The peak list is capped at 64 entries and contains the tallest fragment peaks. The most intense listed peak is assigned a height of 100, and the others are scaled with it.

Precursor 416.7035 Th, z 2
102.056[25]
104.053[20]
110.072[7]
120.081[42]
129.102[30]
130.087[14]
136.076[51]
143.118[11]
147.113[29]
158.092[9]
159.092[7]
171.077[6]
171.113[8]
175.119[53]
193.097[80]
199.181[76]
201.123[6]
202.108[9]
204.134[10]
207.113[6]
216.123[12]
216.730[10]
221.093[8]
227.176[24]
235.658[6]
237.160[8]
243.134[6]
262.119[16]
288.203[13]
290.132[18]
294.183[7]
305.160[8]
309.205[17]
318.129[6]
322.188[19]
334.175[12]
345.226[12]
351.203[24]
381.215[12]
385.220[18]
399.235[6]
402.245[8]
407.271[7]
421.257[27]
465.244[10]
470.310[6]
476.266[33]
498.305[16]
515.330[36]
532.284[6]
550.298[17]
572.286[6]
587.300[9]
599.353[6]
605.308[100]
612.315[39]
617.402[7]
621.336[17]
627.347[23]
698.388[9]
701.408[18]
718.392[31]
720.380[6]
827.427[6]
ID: GYFNFGK 99%
Elemental formula: C41H53N9O10 | Calculated monoisotopic mass: 831.3915 Da | Precursor error: +1.1 ppm | Cleavages seen: 5 of 6 | Protein: Transmembrane protein 87A (Tmem87a, Q8BXN9) | Measured neutral mass: 831.392 Da
Interpreted peaks:
120.081	Imm-F
129.102	y1-H2O+
130.087	y1-NH3+
136.076	Imm-Y
147.113	y1+
193.097	a2+
204.134	y2+
221.093	b2+
334.175	y3-NH3+
351.203	y3+
465.244	y4+
612.315	y5+
Likely also present: IRDLEAEVFR, 3+, precursor 416.56. Ions: y1+ 175.119, y2+ 322.188, b3+ 385.220, y3+ 421.257, b4+ 498.305, y4+ 550.298, y5+ 621.336, b5+ 627.347, b6+ 698.388, b7+ 827.427

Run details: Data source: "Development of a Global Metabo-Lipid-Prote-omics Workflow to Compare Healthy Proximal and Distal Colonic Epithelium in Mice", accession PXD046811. The sample was obtained from Mus musculus. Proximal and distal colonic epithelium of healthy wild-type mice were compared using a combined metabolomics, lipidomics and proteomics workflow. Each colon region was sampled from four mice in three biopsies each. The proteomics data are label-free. Experimental condition: genotype: wild type; health: healthy. The protease here was trypsin. Recorded with HCD fragmentation (instrument: Q Exactive HF-X).